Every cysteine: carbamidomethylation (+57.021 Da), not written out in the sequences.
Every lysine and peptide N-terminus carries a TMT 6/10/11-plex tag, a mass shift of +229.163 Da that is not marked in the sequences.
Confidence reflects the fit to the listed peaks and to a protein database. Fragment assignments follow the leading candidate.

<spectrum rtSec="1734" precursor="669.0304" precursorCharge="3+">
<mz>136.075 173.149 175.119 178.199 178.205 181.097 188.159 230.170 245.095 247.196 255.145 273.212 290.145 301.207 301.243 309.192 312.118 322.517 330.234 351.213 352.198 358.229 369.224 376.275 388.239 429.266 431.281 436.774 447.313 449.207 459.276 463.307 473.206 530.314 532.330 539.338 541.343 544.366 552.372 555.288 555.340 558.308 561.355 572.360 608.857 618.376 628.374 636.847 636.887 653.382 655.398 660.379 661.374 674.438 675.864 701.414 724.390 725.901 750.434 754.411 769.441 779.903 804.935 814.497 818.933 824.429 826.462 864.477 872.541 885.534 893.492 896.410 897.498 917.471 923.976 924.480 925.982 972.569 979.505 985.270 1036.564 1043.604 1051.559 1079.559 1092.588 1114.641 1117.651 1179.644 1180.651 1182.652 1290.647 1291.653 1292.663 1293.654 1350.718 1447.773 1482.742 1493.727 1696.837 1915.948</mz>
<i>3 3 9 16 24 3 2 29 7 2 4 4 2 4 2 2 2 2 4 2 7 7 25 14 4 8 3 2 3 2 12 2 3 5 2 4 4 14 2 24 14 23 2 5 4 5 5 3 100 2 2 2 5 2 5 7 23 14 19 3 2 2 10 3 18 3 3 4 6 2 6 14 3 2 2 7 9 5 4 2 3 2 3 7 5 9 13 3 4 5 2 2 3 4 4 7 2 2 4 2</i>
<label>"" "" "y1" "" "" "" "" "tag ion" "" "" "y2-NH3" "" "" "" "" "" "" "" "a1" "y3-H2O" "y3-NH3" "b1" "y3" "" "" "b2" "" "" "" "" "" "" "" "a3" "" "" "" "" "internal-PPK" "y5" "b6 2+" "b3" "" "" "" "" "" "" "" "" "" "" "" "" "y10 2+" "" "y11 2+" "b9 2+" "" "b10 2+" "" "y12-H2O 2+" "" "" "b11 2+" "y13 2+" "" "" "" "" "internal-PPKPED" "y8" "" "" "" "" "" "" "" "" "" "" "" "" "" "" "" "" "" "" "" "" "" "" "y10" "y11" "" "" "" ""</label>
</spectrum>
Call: QAEPPKPEDGEPPR
P(correct): 0.99
Mods: only the fixed ones
Formula: C82[13C]8H143N21[15N]2O28
Mass error: +0.6 ppm
Explained intensity: 37%
Bonds covered: 9 of 13
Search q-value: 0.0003

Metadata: Sample species: Mus musculus. Experimental condition: run type: fraction series; material: liver; genotype: Hlcs floxed; time: 24 h fasted; tmt mix: eGFP-injected control and iCre-injected Hlcs liver knockout; fraction: 10. Protease for the digest: trypsin. How were the spectra acquired? On Orbitrap Fusion Lumos, using HCD.